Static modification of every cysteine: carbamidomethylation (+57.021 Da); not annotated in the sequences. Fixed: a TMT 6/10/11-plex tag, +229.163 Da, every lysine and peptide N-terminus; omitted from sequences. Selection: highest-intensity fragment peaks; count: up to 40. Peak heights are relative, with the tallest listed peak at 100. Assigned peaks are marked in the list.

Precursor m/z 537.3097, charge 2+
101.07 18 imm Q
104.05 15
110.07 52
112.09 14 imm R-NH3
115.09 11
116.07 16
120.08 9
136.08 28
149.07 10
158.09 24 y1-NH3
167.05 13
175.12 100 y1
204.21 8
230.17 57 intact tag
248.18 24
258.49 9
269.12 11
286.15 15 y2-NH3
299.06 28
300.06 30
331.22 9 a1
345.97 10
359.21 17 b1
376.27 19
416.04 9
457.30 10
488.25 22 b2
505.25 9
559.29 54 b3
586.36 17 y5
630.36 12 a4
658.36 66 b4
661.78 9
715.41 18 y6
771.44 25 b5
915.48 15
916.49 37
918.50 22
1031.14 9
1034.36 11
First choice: EEAVLQR (confidence 0.98)
Mods: only the fixed ones
Calculated monoisotopic mass: 1072.6080 Da
Precursor error: -2.9 ppm
Share of listed intensity explained: 52%
Backbone bonds with an ion: 6 of 6
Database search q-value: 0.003

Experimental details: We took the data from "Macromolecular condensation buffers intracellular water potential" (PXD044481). Sample from Mus musculus. Sample details: material: primary lung fibroblasts; tmt channels: control, hypoosmotic, hyperosmotic, low temperature, high temperature (duplicates) mixed in one run. For digestion, trypsin was used. Mass spectrometer Q Exactive, fragmentation HCD.